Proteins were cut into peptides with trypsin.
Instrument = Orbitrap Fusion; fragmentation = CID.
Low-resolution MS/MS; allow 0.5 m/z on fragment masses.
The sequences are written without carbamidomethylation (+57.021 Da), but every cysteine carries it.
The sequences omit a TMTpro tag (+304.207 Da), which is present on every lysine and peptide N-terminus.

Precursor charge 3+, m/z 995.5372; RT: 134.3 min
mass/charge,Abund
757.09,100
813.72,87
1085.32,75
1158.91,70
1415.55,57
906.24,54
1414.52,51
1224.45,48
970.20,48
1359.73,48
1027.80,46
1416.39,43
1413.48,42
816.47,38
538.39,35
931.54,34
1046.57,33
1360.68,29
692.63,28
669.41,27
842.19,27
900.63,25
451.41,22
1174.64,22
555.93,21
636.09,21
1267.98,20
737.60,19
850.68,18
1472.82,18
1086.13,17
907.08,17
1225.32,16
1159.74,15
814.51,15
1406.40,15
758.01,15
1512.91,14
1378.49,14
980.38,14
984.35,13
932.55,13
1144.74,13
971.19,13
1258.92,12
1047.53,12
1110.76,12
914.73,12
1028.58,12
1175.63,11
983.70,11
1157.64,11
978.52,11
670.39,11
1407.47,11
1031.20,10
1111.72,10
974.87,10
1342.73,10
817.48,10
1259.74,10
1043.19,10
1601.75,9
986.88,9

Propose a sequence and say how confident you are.
- KYPICIELGQQDDFMSK | 0.99

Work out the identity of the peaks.
ion	m/z
b7++	757.09
b8++	813.72
b13++	1085.32
b14++	1158.91
b10++	906.24
b15++	1224.45
b11++	970.20
y9	1359.73
b12++	1027.80
y4	816.47
y2	538.39
y5	931.54
y6	1046.57
y9 isotope	1360.68
b6++	692.63
y3	669.41
b9++	842.19
b2	900.63
y1	451.41
y7	1174.64
b4++	555.93
b5++	636.09
b16++	1267.98
b1	737.60
y10	1472.82
b7	1512.91
y5 isotope	932.55
b16-H2O++	1258.92
y6 isotope	1047.53
b4	1110.76
y7 isotope	1175.63
y7-NH3	1157.64
y3 isotope	670.39
b4 isotope	1111.72
y4 isotope	817.48
y15++	1043.19
y11	1601.75

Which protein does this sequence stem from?
Testis-expressed protein 2 (TEX2, Q8IWB9), residues 632 to 648.

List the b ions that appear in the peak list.
b1, b2, b4, b5, b6, b7, b8, b9, b10, b11, b12, b13, b14, b15 and b16.

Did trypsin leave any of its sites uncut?
The sequence shows 1: after K1.